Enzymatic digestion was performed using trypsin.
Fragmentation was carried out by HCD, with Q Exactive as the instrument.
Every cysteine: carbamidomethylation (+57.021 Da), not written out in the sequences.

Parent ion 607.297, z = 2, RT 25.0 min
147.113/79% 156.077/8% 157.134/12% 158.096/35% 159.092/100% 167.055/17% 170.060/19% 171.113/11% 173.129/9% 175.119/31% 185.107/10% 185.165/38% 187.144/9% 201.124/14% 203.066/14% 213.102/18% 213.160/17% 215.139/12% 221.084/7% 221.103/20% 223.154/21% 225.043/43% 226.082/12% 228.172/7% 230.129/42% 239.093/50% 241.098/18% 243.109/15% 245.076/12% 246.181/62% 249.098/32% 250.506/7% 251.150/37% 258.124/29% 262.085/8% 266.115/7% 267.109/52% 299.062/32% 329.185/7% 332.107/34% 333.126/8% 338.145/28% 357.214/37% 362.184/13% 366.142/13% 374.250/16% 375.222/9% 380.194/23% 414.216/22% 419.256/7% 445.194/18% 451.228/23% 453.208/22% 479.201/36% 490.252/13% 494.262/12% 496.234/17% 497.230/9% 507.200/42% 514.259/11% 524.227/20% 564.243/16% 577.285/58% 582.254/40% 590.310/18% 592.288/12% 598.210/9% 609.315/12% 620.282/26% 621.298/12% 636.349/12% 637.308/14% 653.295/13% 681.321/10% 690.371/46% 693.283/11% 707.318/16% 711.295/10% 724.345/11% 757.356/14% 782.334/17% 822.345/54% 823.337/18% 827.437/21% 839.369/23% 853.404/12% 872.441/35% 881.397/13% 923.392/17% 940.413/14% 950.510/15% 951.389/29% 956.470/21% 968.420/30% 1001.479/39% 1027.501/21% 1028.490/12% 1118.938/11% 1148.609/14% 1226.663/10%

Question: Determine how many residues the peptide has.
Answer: 10 residues.

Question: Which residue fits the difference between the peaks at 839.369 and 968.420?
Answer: Gap 129.051: glutamate (E), residue mass 129.043.

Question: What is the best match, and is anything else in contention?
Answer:
1. WAEHLSDEVK: 99%

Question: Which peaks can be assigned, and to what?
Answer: [(147.11, "y1"), (246.18, "y2"), (375.22, "y3"), (490.25, "y4"), (577.29, "y5"), (690.37, "y6"), (827.44, "y7"), (414.22, "y7²⁺"), (956.47, "y8"), (1027.50, "y9"), (514.26, "y9²⁺"), (258.12, "b2"), (524.23, "b4"), (637.31, "b5"), (724.35, "b6"), (839.37, "b7"), (968.42, "b8"), (228.17, "y2-H2O"), (357.21, "y3-H2O"), (230.13, "a2"), (496.23, "a4"), (609.32, "a5"), (940.41, "a8"), (332.11, "int. SDE"), (338.15, "int. AEH"), (362.18, "int. EHL-H2O"), (380.19, "int. EHL"), (445.19, "int. LSDE"), (451.23, "int. AEHL"), (453.21, "int. HLSD"), (159.09, "imm. W")]

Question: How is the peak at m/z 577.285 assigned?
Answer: Peak m/z 577.285 -> y5: the last 5 residues (SDEVK), charge 1+.

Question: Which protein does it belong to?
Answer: Large ribosomal subunit protein uL3 (MMYC01_200726, A0A175WGT8), residues 106 to 115.